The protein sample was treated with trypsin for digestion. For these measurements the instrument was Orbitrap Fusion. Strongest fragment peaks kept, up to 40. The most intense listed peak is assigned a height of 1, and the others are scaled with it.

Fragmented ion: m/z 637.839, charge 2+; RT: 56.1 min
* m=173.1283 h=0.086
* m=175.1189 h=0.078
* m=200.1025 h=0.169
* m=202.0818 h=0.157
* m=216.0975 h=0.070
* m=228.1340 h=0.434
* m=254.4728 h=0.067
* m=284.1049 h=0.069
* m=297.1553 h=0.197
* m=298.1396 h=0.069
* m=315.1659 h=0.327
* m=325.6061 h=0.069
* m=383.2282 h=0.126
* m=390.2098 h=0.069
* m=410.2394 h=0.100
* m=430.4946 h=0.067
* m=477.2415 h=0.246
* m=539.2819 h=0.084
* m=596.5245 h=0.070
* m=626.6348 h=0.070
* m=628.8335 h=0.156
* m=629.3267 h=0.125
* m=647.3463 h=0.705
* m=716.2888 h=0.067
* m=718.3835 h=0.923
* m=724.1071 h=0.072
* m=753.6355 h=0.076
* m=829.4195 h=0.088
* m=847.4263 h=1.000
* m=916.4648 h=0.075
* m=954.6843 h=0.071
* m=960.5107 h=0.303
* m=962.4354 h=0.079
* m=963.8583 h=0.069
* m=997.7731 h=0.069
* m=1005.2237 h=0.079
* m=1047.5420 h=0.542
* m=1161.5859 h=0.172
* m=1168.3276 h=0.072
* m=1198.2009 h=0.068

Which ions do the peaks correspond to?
{"175.12": "y1 +R", "390.21": "y3 +QS", "477.24": "y4 +S", "647.35": "y6 +GL", "718.38": "y7 +A", "847.43": "y8 +E", "960.51": "y9 +L", "1047.54": "y10 +S", "1161.59": "y11 +N", "228.13": "b2 +IN", "315.17": "b3 +S", "829.42": "y8-18", "297.16": "b3-18", "298.14": "b3-17", "410.24": "b4-18", "539.28": "b5-18", "628.83": "precursor-18(2+)", "629.33": "precursor-17(2+)", "202.08": "int NS", "216.10": "int SQ"}

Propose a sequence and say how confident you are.
INSLEAGLSQSR
Confidence: very high, 99%

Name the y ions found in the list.
y1, y3, y4, y6, y7, y8, y9, y10 and y11.

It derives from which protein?
Peptidase M3A/M3B catalytic domain-containing protein (CHLRE_01g023350v5, A0A2K3E673), residues 148 to 159.